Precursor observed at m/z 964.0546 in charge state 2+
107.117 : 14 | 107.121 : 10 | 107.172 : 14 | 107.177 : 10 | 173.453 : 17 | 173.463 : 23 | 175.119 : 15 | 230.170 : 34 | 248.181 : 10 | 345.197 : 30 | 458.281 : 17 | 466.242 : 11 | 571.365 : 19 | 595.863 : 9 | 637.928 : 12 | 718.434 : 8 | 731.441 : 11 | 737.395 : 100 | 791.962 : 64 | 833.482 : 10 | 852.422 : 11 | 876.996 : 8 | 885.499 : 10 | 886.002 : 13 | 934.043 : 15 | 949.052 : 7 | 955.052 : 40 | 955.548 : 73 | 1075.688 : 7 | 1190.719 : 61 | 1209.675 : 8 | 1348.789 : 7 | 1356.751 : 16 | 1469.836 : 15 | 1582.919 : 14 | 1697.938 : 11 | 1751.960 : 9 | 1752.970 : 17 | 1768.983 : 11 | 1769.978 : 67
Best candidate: [+229.1629]-DLLFK[+229.1629]DSAIGFSR, probability 99%
Modifications: a TMT 6/10/11-plex tag on the N-terminus and a TMT 6/10/11-plex tag on K5 | Chemical formula: C83[13C]8H145N19[15N]2O24 | Theoretical neutral mass: 1926.0980 Da | Mass error: -1.8 ppm | Observed mass: 1926.095 Da | Order taken from the database: S7-A8, G10-F11
Matched peaks:
* 175.119 = y1
* 230.170 = tag ion
* 345.197 = b1
* 458.281 = b2
* 466.242 = y4
* 571.365 = b3
* 595.863 = b6²⁺
* 718.434 = b4
* 731.441 = b9²⁺
* 737.395 = y7
* 791.962 = y12²⁺
* 833.482 = b11²⁺
* 852.422 = y8
* 876.996 = b12²⁺
* 955.052 = precursor-H2O²⁺
* 955.548 = precursor-NH3²⁺
* 1075.688 = b5
* 1190.719 = b6
* 1209.675 = y9
* 1348.789 = b8
* 1356.751 = y10
* 1469.836 = y11
* 1582.919 = y12

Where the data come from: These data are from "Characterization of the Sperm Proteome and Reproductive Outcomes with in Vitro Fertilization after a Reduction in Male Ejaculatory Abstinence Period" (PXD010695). Taxonomy: Homo sapiens. Sample details: material: sperm from semen; clinical group: normal. enzyme=trypsin. Fragmentation: HCD; instrument: Orbitrap Fusion.